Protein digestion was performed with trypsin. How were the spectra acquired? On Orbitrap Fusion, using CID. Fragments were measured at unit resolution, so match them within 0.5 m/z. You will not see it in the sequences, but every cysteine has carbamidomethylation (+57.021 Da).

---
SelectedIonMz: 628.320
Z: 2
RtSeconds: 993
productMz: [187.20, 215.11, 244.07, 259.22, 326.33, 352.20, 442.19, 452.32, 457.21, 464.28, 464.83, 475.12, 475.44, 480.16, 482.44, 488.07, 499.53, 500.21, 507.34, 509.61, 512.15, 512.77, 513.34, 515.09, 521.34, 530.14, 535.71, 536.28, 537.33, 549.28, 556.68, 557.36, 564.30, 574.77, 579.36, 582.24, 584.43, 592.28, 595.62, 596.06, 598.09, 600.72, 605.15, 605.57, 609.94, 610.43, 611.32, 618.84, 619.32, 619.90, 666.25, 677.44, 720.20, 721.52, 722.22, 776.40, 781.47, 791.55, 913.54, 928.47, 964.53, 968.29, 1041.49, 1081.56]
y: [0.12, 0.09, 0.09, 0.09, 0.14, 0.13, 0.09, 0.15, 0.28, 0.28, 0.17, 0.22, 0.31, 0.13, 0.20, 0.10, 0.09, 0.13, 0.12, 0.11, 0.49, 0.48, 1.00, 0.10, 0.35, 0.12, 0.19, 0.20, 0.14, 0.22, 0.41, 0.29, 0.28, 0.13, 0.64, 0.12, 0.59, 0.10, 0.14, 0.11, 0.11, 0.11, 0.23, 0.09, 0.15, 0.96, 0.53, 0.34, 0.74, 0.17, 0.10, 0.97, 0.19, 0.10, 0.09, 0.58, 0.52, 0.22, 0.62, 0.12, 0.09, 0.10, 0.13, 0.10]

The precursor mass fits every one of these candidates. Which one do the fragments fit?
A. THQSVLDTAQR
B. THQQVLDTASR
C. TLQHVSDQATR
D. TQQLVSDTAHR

C = TLQHVSDQATR. The b and y ions that match come to 7 for A, 3 for B, 13 for C and 2 for D.

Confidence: near certain, 99%
Marked peaks: a2 = 187.20, b2 = 215.11, y2-NH3 = 259.22, b3-NH3 = 326.33, a4 = 452.32, y4 = 475.44, y9^2 = 521.34, b5 = 579.36, prec-H2O^2 = 619.32, y6 = 677.44, y7 = 776.40, b7 = 781.47, y8 = 913.54, y9 = 1041.49, b10 = 1081.56